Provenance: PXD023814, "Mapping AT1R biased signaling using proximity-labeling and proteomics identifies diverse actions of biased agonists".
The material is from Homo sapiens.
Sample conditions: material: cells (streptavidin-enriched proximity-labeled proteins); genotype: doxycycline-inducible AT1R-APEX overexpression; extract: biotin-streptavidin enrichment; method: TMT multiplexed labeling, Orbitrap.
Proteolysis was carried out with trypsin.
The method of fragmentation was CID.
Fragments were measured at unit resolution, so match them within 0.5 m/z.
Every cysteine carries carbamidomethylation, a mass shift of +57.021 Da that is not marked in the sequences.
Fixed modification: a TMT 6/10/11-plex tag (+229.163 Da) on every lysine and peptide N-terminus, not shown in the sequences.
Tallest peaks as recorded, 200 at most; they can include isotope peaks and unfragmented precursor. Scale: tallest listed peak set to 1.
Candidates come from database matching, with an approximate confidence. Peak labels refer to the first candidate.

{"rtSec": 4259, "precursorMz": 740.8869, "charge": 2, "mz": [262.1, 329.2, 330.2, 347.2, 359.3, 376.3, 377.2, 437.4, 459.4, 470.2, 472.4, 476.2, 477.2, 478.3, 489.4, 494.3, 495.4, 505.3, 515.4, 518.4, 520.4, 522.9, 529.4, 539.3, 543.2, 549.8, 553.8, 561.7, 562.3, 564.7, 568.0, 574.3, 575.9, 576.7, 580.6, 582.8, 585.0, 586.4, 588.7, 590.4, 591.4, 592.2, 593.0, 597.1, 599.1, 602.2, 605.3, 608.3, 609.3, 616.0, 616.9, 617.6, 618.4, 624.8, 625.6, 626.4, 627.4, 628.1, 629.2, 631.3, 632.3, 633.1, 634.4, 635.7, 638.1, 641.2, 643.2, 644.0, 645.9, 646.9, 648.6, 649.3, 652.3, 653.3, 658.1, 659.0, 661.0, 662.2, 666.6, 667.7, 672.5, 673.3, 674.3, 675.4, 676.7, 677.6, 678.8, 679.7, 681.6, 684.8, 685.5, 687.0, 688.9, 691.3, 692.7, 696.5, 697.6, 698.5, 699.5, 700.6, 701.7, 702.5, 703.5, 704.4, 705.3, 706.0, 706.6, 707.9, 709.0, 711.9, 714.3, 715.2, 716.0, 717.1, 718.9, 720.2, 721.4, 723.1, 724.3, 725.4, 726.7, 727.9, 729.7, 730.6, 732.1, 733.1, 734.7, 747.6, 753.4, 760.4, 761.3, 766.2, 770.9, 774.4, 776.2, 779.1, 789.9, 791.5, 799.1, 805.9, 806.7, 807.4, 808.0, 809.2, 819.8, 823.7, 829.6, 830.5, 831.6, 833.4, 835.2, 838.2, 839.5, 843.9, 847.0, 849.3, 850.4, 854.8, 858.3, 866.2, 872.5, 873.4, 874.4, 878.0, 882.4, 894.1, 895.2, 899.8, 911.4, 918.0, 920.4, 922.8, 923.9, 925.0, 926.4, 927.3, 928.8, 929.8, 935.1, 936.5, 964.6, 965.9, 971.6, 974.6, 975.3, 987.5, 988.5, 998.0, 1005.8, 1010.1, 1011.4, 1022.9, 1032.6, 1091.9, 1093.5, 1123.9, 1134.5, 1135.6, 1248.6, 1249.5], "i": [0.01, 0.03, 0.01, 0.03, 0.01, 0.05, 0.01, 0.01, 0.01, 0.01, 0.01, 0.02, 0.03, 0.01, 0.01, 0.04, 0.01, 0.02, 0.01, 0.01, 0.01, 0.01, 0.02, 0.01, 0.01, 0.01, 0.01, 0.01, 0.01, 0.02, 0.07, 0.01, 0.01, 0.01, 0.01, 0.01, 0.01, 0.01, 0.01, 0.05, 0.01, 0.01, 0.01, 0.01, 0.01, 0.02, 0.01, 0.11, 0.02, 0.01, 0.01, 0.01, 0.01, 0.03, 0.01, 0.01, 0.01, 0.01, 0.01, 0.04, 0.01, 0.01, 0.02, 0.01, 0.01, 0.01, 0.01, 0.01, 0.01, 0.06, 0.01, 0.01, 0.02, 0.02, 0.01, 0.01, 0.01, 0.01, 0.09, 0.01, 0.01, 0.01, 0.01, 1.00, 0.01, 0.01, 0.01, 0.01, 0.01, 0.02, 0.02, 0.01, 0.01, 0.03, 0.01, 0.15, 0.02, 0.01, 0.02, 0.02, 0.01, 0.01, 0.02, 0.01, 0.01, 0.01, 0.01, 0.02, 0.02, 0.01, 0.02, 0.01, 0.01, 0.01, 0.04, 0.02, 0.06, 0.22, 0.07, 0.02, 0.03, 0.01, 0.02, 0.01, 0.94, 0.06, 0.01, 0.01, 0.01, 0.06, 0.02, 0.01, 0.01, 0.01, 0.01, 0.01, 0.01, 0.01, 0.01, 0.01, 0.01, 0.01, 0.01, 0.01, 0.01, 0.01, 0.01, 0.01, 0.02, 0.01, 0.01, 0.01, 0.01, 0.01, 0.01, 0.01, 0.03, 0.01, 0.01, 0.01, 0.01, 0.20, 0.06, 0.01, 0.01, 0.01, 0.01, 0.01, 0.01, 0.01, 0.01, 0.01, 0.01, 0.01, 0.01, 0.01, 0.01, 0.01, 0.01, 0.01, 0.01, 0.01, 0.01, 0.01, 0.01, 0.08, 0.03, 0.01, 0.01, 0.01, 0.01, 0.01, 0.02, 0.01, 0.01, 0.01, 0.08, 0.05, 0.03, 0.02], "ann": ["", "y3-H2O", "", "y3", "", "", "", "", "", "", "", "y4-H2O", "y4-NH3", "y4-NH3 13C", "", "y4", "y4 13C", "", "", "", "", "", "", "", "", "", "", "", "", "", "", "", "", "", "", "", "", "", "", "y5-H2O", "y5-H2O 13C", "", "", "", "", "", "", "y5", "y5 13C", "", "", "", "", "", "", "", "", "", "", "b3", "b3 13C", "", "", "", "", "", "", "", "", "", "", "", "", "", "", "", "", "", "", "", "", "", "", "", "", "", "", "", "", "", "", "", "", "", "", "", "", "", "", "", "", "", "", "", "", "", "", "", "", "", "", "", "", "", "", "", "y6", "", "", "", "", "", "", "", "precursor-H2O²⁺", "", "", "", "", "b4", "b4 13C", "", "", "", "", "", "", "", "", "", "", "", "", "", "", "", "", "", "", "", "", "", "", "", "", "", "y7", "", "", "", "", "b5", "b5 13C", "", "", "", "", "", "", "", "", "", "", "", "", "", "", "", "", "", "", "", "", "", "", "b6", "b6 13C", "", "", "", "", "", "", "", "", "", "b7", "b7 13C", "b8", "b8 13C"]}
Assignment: CQLEINFNTL
Probability: 0.99
Monoisotopic mass: 1479.7595 Da
Matched intensity: 37%
Bonds covered: 6 of 9
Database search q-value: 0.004
Peptide ends: one end was not made by the enzyme